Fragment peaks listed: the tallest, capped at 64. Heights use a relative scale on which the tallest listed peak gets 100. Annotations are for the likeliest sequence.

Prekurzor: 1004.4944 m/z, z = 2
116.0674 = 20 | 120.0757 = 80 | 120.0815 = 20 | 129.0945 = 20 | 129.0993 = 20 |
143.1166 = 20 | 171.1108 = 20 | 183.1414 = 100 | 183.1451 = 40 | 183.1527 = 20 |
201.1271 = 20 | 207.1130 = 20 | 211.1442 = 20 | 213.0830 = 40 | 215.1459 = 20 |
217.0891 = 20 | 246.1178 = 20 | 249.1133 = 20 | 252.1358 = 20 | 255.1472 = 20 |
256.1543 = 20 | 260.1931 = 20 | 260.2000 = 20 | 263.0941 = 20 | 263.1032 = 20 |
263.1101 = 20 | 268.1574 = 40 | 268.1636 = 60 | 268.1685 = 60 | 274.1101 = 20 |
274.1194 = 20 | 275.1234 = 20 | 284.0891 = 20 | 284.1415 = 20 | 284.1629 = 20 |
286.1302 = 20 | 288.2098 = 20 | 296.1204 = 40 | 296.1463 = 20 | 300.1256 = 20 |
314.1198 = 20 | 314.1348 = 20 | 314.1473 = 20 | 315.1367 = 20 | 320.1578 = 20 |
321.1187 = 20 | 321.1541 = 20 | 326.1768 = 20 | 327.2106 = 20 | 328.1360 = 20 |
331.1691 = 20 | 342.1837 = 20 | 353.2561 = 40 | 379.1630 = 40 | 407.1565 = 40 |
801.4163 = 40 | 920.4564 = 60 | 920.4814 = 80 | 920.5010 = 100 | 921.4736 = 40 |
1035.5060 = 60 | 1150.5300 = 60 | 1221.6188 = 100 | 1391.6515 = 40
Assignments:
260.20  y(2) +LK
920.48  y(8)
1035.51  y(9) +D
1150.53  y(10) +D
1391.65  y(13) +GLA
801.42  y(15)++ +PL
407.16  b(4)
274.12  b(3)-H2O
379.16  a(4)
120.08  Imm-F
Candidates, best first: {"GSFDPLGLADDPDTFAELK": "90%"}
Mods: none
Mass error: +13.4 ppm
Bonds covered: 6 of 18
Protein: Chlorophyll a-b binding protein, chloroplastic (LhcII-4, Q93VE0)
Organism: Chlamydomonas reinhardtii
Observed mass: 2006.974 Da
Termini: one end was not made by the enzyme

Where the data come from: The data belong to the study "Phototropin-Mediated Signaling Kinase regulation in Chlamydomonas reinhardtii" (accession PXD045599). Sample origin: Chlamydomonas reinhardtii. The sample was digested using trypsin. Measurements were performed with TripleTOF 5600 as the instrument.